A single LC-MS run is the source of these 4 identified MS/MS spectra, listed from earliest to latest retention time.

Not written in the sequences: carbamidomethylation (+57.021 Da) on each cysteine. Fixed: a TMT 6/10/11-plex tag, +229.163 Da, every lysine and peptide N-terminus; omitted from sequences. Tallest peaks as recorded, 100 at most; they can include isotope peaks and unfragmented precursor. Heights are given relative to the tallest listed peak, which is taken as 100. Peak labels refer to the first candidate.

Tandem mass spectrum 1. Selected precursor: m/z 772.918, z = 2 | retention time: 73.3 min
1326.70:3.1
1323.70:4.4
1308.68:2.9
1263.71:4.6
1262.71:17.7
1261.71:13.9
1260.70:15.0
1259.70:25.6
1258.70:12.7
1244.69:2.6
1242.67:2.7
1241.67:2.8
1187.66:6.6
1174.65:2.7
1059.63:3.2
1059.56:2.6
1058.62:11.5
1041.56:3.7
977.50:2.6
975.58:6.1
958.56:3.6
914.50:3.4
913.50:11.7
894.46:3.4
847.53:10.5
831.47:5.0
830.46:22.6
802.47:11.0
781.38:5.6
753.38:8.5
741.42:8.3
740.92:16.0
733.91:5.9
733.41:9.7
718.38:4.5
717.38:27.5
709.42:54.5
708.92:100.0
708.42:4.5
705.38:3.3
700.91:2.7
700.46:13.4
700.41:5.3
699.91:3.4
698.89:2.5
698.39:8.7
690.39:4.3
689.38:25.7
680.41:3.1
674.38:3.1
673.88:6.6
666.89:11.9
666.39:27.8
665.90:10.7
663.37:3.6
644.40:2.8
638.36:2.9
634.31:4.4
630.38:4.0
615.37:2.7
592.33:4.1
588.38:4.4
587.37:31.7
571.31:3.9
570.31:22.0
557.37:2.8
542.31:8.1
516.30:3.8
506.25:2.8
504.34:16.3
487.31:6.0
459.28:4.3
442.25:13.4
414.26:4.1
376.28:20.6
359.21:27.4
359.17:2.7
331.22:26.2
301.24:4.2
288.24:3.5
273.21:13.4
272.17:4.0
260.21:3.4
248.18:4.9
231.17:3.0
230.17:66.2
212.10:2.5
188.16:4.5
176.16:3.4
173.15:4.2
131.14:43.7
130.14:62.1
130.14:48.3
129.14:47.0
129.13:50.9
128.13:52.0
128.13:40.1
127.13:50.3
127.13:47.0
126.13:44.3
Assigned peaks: 376.28 -> y1 +K, 504.34 -> y2 +Q, 359.21 -> b1 +E, 506.25 -> b2 +M(ox), 634.31 -> b3 +Q, 781.38 -> b4 +F, 894.46 -> b5 +L, 487.31 -> y2-17, 587.37 -> y3-64, 700.46 -> y4-64, 847.53 -> y5-64, 975.58 -> y6-64, 442.25 -> b2-64, 570.31 -> b3-64, 717.38 -> b4-64, 830.46 -> b5-64, 977.50 -> b6-64, 331.22 -> a1, 753.38 -> a4, 740.92 -> precursor-64^2+, 230.17 -> whole tag, 126.13 -> reporter ion, 127.13 -> reporter ion, 127.13 -> reporter ion, 128.13 -> reporter ion, 128.13 -> reporter ion, 129.13 -> reporter ion, 129.14 -> reporter ion, 130.14 -> reporter ion, 130.14 -> reporter ion, 131.14 -> reporter ion, 231.17 -> whole tag isotope, 571.31 -> b3-64 isotope, 588.38 -> y3-64 isotope, 718.38 -> b4-64 isotope, 741.42 -> precursor-64^2+ isotope, 831.47 -> b5-64 isotope
Possible sequences:
  EM(ox)QFLM(ox)QK (prob. 0.90)

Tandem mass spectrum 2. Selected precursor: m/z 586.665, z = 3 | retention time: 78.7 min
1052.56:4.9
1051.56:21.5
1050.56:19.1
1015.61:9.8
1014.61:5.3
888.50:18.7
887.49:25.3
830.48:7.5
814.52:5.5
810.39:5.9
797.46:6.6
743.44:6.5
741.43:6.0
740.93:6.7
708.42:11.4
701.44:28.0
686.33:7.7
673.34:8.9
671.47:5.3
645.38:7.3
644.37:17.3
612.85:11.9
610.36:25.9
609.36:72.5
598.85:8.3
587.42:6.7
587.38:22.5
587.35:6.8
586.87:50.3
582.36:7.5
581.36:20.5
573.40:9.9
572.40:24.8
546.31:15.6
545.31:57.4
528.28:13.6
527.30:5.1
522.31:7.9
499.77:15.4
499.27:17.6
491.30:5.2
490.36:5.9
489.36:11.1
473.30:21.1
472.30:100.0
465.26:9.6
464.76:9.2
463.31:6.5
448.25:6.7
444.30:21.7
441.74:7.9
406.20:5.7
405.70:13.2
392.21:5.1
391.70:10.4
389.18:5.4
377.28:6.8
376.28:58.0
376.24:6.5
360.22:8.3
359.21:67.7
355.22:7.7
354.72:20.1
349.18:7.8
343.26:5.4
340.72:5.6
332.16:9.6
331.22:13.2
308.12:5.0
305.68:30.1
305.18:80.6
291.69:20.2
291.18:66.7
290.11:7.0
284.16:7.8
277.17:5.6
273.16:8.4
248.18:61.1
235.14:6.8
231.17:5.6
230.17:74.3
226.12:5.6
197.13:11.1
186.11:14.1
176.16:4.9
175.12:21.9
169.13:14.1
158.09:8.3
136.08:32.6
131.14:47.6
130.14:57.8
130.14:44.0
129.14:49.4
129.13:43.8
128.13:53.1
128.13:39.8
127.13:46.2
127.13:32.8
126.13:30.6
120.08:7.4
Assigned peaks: 175.12 -> y1 +R, 349.18 -> y3 +SS, 448.25 -> y4 +V, 545.31 -> y5 +P, 273.16 -> y5^2+, 644.37 -> y6 +V, 743.44 -> y7 +V, 830.48 -> y8 +S, 887.49 -> y9 +G, 1050.56 -> y10 +Y, 359.21 -> b1 +E, 472.30 -> b2 +L, 609.36 -> b3 +H, 305.18 -> b3^2+, 708.42 -> b4 +V, 354.72 -> b4^2+, 464.76 -> b6^2+ +YG, 158.09 -> y1-17, 332.16 -> y3-17, 527.30 -> y5-18, 528.28 -> y5-17, 499.27 -> b7-18^2+, 331.22 -> a1, 444.30 -> a2, 581.36 -> a3, 169.13 -> int(VP-28), 197.13 -> int(VP), 284.16 -> int(PVS), 290.11 -> int(YGS-18), 308.12 -> int(YGS), 136.08 -> imm. Y, 230.17 -> whole tag, 126.13 -> reporter ion, 127.13 -> reporter ion, 127.13 -> reporter ion, 128.13 -> reporter ion, 128.13 -> reporter ion, 129.13 -> reporter ion, 129.14 -> reporter ion, 130.14 -> reporter ion, 130.14 -> reporter ion, 131.14 -> reporter ion, 231.17 -> whole tag isotope, 305.68 -> b3^2+ isotope, 355.22 -> b4^2+ isotope, 360.22 -> b1 isotope, 465.26 -> b6^2+ isotope, 473.30 -> b2 isotope, 499.77 -> b7-18^2+ isotope, 546.31 -> y5 isotope, 582.36 -> a3 isotope, 610.36 -> b3 isotope, 645.38 -> y6 isotope, 888.50 -> y9 isotope, 1051.56 -> y10 isotope, 1052.56 -> y10 2nd isotope
Possible sequences:
  ELHVYGSVVPVSSR (prob. 0.99)

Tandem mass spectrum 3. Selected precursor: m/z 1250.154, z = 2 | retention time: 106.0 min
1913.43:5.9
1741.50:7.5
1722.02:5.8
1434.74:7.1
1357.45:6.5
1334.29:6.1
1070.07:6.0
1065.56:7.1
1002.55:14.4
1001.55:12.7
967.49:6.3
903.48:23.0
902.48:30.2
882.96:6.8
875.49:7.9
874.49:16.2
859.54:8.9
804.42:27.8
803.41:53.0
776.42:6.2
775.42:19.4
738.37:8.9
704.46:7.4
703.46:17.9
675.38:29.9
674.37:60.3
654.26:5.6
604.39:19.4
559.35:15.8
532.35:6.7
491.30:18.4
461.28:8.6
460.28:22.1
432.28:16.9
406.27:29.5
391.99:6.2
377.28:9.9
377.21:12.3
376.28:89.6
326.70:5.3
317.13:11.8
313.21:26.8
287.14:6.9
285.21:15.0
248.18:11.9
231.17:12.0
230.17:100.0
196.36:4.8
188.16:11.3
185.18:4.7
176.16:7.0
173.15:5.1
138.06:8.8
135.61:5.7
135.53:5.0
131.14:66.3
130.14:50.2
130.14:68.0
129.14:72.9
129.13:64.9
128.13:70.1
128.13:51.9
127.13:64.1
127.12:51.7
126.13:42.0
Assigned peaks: 376.28 -> y1 +K, 491.30 -> y2 +D, 604.39 -> y3 +L, 703.46 -> y4 +V, 859.54 -> y6 +GV, 1434.74 -> y11, 377.21 -> b1 +M(ox), 738.37 -> b4 +FVD, 1065.56 -> b7 +EVV, 1002.55 -> y7-17, 460.28 -> b2-64, 559.35 -> b3-64, 674.37 -> b4-64, 803.41 -> b5-64, 902.48 -> b6-64, 1001.55 -> b7-64, 287.14 -> int(TGQ), 317.13 -> int(CGV), 230.17 -> whole tag, 126.13 -> reporter ion, 127.12 -> reporter ion, 127.13 -> reporter ion, 128.13 -> reporter ion, 128.13 -> reporter ion, 129.13 -> reporter ion, 129.14 -> reporter ion, 130.14 -> reporter ion, 130.14 -> reporter ion, 131.14 -> reporter ion, 231.17 -> whole tag isotope, 377.28 -> y1 isotope, 461.28 -> b2-64 isotope, 675.38 -> b4-64 isotope, 704.46 -> y4 isotope, 804.42 -> b5-64 isotope, 903.48 -> b6-64 isotope
Possible sequences:
  M(ox)FVDEVVTGQECGVVLDK (prob. 0.90)

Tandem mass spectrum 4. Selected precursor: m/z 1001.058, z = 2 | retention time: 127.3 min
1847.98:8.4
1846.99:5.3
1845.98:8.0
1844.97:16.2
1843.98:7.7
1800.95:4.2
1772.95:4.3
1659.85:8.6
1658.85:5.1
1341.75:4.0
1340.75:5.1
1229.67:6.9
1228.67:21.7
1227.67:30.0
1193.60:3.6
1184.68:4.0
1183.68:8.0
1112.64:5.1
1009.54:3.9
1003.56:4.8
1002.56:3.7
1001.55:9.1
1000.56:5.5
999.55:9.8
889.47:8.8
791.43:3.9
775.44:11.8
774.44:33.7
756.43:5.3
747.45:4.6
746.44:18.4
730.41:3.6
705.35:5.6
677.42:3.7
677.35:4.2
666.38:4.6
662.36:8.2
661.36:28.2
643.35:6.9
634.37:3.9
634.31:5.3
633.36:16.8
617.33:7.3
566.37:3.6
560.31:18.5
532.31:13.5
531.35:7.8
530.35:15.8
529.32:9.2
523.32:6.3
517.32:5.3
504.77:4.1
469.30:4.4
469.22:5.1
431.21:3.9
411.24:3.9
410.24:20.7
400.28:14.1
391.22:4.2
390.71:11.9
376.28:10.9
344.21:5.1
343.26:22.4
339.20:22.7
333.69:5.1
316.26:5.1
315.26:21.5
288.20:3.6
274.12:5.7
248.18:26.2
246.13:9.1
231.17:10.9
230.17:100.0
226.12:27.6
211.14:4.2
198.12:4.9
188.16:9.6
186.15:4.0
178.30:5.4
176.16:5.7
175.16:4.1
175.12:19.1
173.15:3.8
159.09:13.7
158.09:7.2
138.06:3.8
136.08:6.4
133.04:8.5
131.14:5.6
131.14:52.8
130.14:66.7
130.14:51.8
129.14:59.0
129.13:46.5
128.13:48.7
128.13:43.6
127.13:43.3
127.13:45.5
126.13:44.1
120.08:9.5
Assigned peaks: 175.12 -> y1 +R, 288.20 -> y2 +L, 634.31 -> y4 +WC, 705.35 -> y5 +A, 889.47 -> y7 +AI, 1227.67 -> y10 +PQL, 1340.75 -> y11 +L, 1658.85 -> y14 +GCT, 343.26 -> b1 +L, 400.28 -> b2 +G, 560.31 -> b3 +C, 661.36 -> b4 +T, 774.44 -> b5 +L, 1112.64 -> b8 +PQL, 1183.68 -> b9 +A, 158.09 -> y1-17, 431.21 -> y3-17, 643.35 -> b4-18, 756.43 -> b5-18, 315.26 -> a1, 532.31 -> a3, 633.36 -> a4, 746.44 -> a5, 339.20 -> int(LPQ), 410.24 -> int(PQLA), 523.32 -> int(PQLAI), 133.04 -> imm. C(cam), 159.09 -> imm. W, 230.17 -> whole tag, 126.13 -> reporter ion, 127.13 -> reporter ion, 127.13 -> reporter ion, 128.13 -> reporter ion, 128.13 -> reporter ion, 129.13 -> reporter ion, 129.14 -> reporter ion, 130.14 -> reporter ion, 130.14 -> reporter ion, 131.14 -> reporter ion, 131.14 -> reporter ion, 231.17 -> whole tag isotope, 316.26 -> a1 isotope, 411.24 -> int(PQLA) isotope, 634.37 -> a4 isotope, 662.36 -> b4 isotope, 747.45 -> a5 isotope, 775.44 -> b5 isotope, 1184.68 -> b9 isotope, 1228.67 -> y10 isotope, 1229.67 -> y10 2nd isotope, 1341.75 -> y11 isotope, 1659.85 -> y14 isotope
Possible sequences:
  LGCTLPQLAIAWCLR (prob. 0.99)

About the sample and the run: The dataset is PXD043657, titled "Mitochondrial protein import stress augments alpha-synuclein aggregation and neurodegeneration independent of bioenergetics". Biological source: Mus musculus. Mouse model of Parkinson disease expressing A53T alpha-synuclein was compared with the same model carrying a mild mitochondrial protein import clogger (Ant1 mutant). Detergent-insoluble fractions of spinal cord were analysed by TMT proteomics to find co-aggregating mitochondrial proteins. Sample conditions: material: spinal cord, Triton X-100 insoluble fraction; extract: 0.5% Triton X-100 insoluble fraction. Digestion: trypsin. Measurements were performed with Orbitrap Fusion Lumos as the instrument.